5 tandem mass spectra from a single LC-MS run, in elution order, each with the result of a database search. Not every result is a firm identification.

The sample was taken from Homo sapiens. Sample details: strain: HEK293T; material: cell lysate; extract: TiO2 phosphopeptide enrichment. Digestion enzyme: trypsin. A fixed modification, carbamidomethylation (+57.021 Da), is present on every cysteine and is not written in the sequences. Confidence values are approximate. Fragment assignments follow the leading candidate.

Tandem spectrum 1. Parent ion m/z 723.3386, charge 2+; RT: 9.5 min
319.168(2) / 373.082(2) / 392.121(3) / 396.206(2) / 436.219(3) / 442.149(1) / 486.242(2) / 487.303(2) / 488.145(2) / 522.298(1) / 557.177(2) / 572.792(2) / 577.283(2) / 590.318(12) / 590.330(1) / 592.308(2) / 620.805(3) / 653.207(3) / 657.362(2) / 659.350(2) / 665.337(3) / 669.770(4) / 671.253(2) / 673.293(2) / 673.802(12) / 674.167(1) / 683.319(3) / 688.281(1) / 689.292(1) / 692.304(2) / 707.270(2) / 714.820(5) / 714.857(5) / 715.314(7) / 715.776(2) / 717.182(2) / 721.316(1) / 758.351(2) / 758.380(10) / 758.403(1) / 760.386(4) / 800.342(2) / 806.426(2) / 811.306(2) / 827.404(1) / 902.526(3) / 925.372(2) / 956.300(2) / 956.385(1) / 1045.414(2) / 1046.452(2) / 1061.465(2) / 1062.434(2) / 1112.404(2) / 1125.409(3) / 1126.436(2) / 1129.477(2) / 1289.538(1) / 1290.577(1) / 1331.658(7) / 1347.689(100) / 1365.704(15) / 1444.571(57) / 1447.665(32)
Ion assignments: y4 436.22 | b5-H3PO4 590.32 | b5-NH3 671.25 | b5 688.28 | precursor-NH3(2+) 714.82 | y7 758.38 | y8-H3PO4 827.40 | y8 925.37 | y9-NH3 1045.41 | y9 1062.43 | y11 1289.54
Matches:
* RLNHS(ph)PPQSSSR | 90%
Chemical formula: C55H93N22O22P
Calculated monoisotopic mass: 1444.6572 Da
Explained intensity: 11%
Cleavages seen: 5 of 11

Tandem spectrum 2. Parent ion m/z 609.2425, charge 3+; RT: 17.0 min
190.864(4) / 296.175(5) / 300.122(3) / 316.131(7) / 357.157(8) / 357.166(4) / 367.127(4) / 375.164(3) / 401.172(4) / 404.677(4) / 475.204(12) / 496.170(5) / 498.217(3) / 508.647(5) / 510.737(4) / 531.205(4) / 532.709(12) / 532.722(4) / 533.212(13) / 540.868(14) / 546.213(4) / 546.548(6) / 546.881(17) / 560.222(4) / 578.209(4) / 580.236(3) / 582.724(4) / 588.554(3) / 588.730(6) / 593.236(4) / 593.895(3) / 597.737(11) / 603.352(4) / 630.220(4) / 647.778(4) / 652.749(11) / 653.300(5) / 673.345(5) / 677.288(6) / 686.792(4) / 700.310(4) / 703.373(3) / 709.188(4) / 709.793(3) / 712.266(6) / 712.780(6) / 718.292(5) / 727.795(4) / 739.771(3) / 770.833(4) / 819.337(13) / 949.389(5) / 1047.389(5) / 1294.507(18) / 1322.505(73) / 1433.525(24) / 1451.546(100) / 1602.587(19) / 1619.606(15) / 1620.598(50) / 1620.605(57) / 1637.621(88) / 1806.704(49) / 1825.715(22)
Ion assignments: internal WE 316.13 | b3-H2O 357.16 | b3 375.16 | y8(2+) 475.20 | y9(2+) 532.71 | y9(2+) M+1 533.21 | y13(3+) 546.55 | y10-NH3(2+) 588.73 | y11-H2O(2+) 652.75 | y8 949.39 | y9-NH3 1047.39 | y11 1322.51 | y12-H2O 1433.53 | y12 1451.55 | y13-H2O 1619.61 | y13-NH3 1620.60 | y13 1637.62 | precursor 1825.72
Matches:
* STWEEEDSGY(ph)GSSRR | 80%
* STWEEEDSGYGSS(ph)RR | 5%

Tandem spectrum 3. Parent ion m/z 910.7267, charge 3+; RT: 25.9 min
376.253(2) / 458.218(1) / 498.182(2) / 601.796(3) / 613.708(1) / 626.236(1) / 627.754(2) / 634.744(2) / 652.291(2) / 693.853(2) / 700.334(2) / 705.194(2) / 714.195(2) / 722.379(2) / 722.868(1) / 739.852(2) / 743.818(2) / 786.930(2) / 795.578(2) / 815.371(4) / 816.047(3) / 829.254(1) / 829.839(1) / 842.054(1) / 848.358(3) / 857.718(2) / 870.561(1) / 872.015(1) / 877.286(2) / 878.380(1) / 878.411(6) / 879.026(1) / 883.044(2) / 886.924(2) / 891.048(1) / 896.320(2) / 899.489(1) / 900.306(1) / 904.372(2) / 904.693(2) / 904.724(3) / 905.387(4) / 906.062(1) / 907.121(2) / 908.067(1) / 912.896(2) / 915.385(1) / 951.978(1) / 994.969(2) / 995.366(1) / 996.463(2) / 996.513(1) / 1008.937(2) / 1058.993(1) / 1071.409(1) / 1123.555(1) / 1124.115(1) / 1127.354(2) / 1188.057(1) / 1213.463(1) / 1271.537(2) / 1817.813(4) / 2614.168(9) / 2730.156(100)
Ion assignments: y11(2+) 601.80 | y13(2+) 693.85 | y14(2+) 722.38 | b7 829.25 | y17-NH3(2+) 878.41 | y17(2+) 886.92 | precursor-H2O(3+) 904.72 | y19(2+) 994.97 | y20(2+) 1058.99 | y22(2+) 1188.06 | y23(2+) 1271.54 | precursor 2730.16
Matches:
* STS(ph)EEQSEEAEGAIKPTAVAEDDEK | 75%
* S(ph)TSEEQSEEAEGAIKPTAVAEDDEK | 10%

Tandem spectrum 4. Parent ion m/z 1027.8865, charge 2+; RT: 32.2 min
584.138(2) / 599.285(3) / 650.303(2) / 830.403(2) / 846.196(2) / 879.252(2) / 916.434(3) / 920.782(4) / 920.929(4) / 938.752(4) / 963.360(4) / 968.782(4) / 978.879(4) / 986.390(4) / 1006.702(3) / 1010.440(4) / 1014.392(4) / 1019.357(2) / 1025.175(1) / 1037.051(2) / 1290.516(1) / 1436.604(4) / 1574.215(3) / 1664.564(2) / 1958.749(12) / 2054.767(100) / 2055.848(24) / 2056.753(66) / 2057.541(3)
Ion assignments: b4-NH3 584.14 | y5 599.29 | b6 879.25 | y8 916.43 | precursor-H3PO4(2+) 978.88 | precursor-NH3(2+) 1019.36 | y12-H2O 1436.60 | b13 1664.56 | precursor 2054.77
Matches:
* NQDY(ph)YDMESMVHADTR | 75%
* NQDYY(ph)DMESMVHADTR | 10%

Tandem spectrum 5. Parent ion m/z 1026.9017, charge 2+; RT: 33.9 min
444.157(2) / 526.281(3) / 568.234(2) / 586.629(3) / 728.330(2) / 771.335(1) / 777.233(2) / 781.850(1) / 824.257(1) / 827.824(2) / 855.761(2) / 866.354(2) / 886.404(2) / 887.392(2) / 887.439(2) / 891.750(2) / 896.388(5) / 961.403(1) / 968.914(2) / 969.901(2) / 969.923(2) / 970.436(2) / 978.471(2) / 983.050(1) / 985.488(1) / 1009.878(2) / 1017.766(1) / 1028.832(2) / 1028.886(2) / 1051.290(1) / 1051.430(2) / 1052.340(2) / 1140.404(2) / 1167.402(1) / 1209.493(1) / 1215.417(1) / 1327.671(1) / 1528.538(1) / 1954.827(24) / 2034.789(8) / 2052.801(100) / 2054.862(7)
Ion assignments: y4 526.28 | y6 728.33 | y14-H3PO4(2+) 781.85 | y8 886.40 | y9 985.49 | b10 1167.40 | precursor 2052.80
Matches:
* SSSMS(ph)S(ph)IDLVSASDDVHR | 35%
* S(ph)SSMSS(ph)IDLVSASDDVHR | 10%
* S(ph)SSMS(ph)SIDLVSASDDVHR | 10%
* S(ph)SS(ph)MSSIDLVSASDDVHR | 10%